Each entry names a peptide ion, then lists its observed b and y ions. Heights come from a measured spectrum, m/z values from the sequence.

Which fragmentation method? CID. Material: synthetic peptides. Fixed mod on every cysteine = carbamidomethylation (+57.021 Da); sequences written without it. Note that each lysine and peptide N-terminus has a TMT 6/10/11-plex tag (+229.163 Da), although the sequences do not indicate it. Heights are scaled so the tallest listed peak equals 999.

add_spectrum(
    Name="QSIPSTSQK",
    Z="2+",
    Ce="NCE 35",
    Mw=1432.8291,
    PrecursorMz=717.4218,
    mzs=[876.499, 558.345, 445.261, 1076.615, 358.229, 376.276, 989.583, 591.366, 692.414, 655.398, 504.334, 779.446, 1058.568, 742.430, 843.477, 930.509],
    intensities=[999, 360, 270, 160, 110, 70, 70, 60, 50, 40, 30, 30, 30, 20, 20, 10],
    ann=["y6", "b3", "b2", "y8", "b1", "y1", "y7", "y3", "y4", "b4", "y2", "y5", "b8", "b5", "b6", "b7"]
)

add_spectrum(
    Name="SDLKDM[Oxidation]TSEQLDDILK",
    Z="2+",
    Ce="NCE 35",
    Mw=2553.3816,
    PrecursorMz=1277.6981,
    mzs=[1017.598, 717.471, 602.444, 1062.087, 1537.798, 1837.925, 902.571, 945.582, 1952.952, 376.276, 432.229, 489.360, 832.498, 976.980, 1033.522, 1073.640, 1090.064, 1202.683, 1289.715, 1390.763, 1481.756, 919.466, 1119.601, 1652.825],
    intensities=[999, 631, 526, 473, 263, 263, 210, 210, 158, 105, 105, 105, 105, 105, 105, 105, 105, 105, 105, 105, 105, 53, 53, 53],
    ann=["b5", "y4", "y3", "y14 2+", "y11", "b12", "b4", "y6", "b13", "y1", "b2", "y2", "y5", "b13 2+", "b14 2+", "y7", "b15 2+", "y8", "y9", "y10", "b9", "b12 2+", "y15 2+", "y12"]
)

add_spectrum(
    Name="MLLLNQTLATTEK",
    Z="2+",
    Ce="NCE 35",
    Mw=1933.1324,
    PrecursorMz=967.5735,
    mzs=[587.379, 1234.684, 474.295, 778.451, 700.463, 376.276, 1347.768, 707.414, 942.564, 992.583, 814.506, 891.535, 1043.612, 361.211, 1227.733, 1460.852, 505.318, 1120.641, 606.366, 1156.696, 1558.871, 1573.936, 1328.781, 446.271, 560.824, 617.846, 787.472, 1429.829, 674.388],
    intensities=[999, 840, 772, 749, 726, 636, 590, 568, 545, 545, 454, 454, 431, 386, 363, 340, 318, 318, 295, 272, 204, 204, 159, 136, 45, 45, 45, 45, 23],
    ann=["b3", "y9", "b2", "y5", "b4", "y1", "y10", "y4", "b6", "y7", "b5", "y6", "b7", "b1", "b9", "y11", "y2", "y8", "y3", "b8", "b12", "y12", "b10", "y6 2+", "y8 2+", "y9 2+", "y12 2+", "b11", "y10 2+"]
)

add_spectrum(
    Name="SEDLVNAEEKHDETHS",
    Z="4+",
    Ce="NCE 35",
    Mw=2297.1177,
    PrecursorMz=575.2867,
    mzs=[674.356, 763.358, 542.264, 561.272, 706.336, 773.424, 670.818, 652.330, 731.699, 609.316, 686.013, 812.892, 606.296, 725.285, 471.227, 787.427, 344.156, 361.519, 404.533, 446.245, 588.226, 887.467, 363.146, 447.548, 473.199, 243.109, 618.301, 958.504, 541.775, 1087.547],
    intensities=[999, 739, 629, 460, 400, 360, 350, 210, 160, 150, 150, 130, 120, 110, 90, 80, 60, 50, 50, 50, 50, 50, 40, 40, 40, 20, 20, 20, 10, 10],
    ann=["b4", "y11 2+", "y12 3+", "b3", "y10 2+", "b5", "y9 2+", "b13 3+", "b15 3+", "b12 3+", "b14 3+", "y12 2+", "y8 2+", "y6", "y10 3+", "b10 2+", "y3", "y7 3+", "y8 3+", "b2", "y5", "b6", "y6 2+", "y9 3+", "y4", "y2", "y14 3+", "b7", "y7 2+", "b8"]
)

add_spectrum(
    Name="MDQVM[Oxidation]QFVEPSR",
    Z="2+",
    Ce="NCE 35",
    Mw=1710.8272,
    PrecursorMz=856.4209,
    mzs=[476.238, 1236.604, 604.296, 1353.638, 359.204, 1108.546, 734.383, 703.365, 978.459, 488.246, 1224.595, 1351.631, 361.211, 587.315, 1009.477, 1125.527, 1537.723, 862.442, 676.319, 850.400, 505.242, 554.776, 618.806],
    intensities=[999, 909, 709, 649, 579, 310, 250, 240, 230, 160, 150, 140, 120, 110, 100, 100, 100, 70, 50, 40, 20, 20, 20],
    ann=["b2", "y10", "b3", "b9", "y3", "y9", "y6", "b4", "b6", "y4", "b8", "y11", "b1", "y5", "y8", "b7", "b11", "y7", "y11 2+", "b5", "y8 2+", "y9 2+", "y10 2+"]
)

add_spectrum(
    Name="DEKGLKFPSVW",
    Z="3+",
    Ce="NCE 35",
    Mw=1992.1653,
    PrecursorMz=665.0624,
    mzs=[824.995, 753.468, 679.934, 845.511, 581.845, 760.474, 345.197, 895.045, 488.250, 444.763, 501.305, 801.995, 474.240, 635.319, 831.498, 416.252, 992.577, 304.166, 1001.603, 1162.682, 205.097, 888.519],
    intensities=[999, 966, 666, 500, 466, 466, 433, 433, 266, 200, 200, 200, 166, 166, 166, 100, 100, 67, 67, 67, 33, 33],
    ann=["y10 2+", "b7 2+", "b6 2+", "b9 2+", "y8 2+", "y9 2+", "b1", "b10 2+", "y4", "b4 2+", "b5 2+", "b8 2+", "b2", "y5", "b3", "b3 2+", "y6", "y2", "b5", "y8", "y1", "b4"]
)